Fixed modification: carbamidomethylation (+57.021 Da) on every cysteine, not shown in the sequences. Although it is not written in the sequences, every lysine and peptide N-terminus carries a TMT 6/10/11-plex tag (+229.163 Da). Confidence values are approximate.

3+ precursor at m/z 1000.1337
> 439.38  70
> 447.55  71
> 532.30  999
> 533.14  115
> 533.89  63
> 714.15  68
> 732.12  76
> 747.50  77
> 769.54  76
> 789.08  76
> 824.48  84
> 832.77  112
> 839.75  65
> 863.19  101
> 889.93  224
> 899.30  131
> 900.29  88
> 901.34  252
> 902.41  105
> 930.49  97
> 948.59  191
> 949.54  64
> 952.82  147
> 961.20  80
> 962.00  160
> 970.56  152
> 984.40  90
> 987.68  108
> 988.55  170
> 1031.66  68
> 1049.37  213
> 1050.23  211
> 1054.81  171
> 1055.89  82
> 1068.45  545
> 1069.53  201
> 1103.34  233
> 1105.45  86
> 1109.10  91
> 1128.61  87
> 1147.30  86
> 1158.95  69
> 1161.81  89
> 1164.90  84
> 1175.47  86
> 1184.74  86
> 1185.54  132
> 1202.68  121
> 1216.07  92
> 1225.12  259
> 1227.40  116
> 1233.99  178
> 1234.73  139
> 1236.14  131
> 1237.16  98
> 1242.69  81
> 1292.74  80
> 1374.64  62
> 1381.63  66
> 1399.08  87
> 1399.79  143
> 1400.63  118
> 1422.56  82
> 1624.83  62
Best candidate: TVS(+79.97)VEGDAPGSDLSTAVDSPGSQPPYR (60%); or T(+79.97)VSVEGDAPGSDLSTAVDSPGSQPPYR (30%)
The doubt is over which residue is modified.
Neutral mass: 2997.379 Da
Peaks accounted for (top candidate): 532.30 -> y4, 533.14 -> y4 M+1, 747.50 -> y6, 769.54 -> b13²⁺, 889.93 -> b16-H2O²⁺, 901.34 -> y8, 902.41 -> y8 M+1, 948.59 -> b17²⁺, 970.56 -> b8-H3PO4 or y9-H2O, 988.55 -> y9, 1049.37 -> b19²⁺ or b20-H3PO4²⁺, 1068.45 -> b8, 1069.53 -> b8 M+1, 1103.34 -> y10, 1185.54 -> y11-NH3 or b23-H3PO4²⁺, 1202.68 -> y11, 1225.12 -> b23-H2O²⁺, 1233.99 -> b23²⁺ or b24-H3PO4²⁺, 1236.14 -> y25-H3PO4²⁺, 1374.64 -> y13, 1624.83 -> b14

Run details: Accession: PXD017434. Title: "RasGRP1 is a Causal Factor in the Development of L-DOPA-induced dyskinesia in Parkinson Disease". Sample species: Mus musculus. The sample: material: striatum; treatment: L-DOPA; extract: phosphopeptide enrichment (Fe-NTA). The proteins underwent trypsin digestion. Setup: Orbitrap Fusion, CID. Fragment m/z values are accurate only to about 0.5.